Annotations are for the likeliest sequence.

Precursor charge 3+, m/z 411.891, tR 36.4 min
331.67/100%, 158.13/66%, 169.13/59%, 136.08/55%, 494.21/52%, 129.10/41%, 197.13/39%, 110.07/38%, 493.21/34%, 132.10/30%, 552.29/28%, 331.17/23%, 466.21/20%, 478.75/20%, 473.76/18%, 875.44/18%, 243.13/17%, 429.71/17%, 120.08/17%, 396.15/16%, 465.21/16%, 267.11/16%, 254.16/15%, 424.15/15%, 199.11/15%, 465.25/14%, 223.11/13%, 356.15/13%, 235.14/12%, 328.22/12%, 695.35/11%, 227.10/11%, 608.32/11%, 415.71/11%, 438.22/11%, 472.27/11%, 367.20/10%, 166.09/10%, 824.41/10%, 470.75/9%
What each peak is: Y immonium at 136.08; y1 at 132.10; b8-H2O++ at 478.75; b7 at 875.44; y2-NH3 at 243.13; b7-NH3++ at 429.71; b2 at 254.16; b7++ at 438.22
Possible peptides:
1. RPKESYNVQL 90%
PTMs: none
Chemical formula: C54H88N16O17
Calculated mass: 1232.6513 Da
Cleavages seen: 3 of 9
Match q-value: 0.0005
Protein match: Nidogen-2 (NID2, Q14112)
Location: 210-219
Organism: Homo sapiens
Precursor neutral mass: 1232.651 Da

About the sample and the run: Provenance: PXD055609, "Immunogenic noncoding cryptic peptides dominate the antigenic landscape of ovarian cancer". Origin (species): Homo sapiens. Sample details: clinical group: metastatic ovarian cancer; extract: HLA class I immunopeptidome. Digestion protocol: none (no protease). Instrument: Orbitrap Eclipse, HCD.